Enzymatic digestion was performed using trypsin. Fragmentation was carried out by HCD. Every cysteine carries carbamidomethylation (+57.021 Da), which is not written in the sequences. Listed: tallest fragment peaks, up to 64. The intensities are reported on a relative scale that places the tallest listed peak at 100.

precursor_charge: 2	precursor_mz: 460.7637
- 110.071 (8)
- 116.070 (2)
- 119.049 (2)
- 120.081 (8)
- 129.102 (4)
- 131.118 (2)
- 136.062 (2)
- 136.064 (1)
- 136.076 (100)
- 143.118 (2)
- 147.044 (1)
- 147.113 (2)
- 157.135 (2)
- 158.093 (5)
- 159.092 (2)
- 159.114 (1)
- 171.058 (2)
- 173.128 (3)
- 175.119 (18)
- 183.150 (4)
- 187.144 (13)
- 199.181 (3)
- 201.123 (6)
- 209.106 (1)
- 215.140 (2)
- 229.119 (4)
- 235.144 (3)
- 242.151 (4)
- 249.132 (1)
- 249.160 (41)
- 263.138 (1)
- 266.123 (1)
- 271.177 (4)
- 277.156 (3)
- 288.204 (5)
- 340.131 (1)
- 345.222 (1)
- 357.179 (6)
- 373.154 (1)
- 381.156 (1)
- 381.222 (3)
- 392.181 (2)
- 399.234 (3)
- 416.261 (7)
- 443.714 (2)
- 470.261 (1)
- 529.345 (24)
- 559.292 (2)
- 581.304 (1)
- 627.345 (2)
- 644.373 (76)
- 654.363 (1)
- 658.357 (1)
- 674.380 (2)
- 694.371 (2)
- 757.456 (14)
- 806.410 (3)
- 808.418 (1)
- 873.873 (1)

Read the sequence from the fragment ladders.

Converting the precursor at m/z 460.7637 (2+) to neutral mass gives 919.513 Da.

Starting from water plus a proton (19.018), the y series reads from the C-terminus:
y1 175.119: +156.101 = R
y2 288.204: +113.085 = L/I
y3 416.261: +128.057 = Q
y4 529.345: +113.084 = L/I
y5 644.373: +115.028 = D
y6 757.456: +113.083 = L/I
What remains between the final y ion and the whole peptide (MH+)? 163.06 = Y

Take a proton (1.007) as the start and read the b series from the N-terminus:
b2 277.156: +276.149 = a gap that may be L/I + Y (this step gives no order)
b3 392.181: +115.025 = D

The spectrum is assigned to YIDIQLR, calculated mass 919.513 Da. Telling L from I takes more than these masses.

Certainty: firm, 99%
Peak identities: 175.119 y1, 288.204 y2, 416.261 y3, 529.345 y4, 644.373 y5, 757.456 y6, 277.156 b2, 392.181 b3, 158.093 y1-NH3, 271.177 y2-NH3, 399.234 y3-NH3, 627.345 y5-NH3, 249.160 a2, 201.123 internal-ID-CO, 229.119 internal-ID, 242.151 internal-IQ, 357.179 internal-DIQ, 470.261 internal-IDIQ, 136.076 Y immonium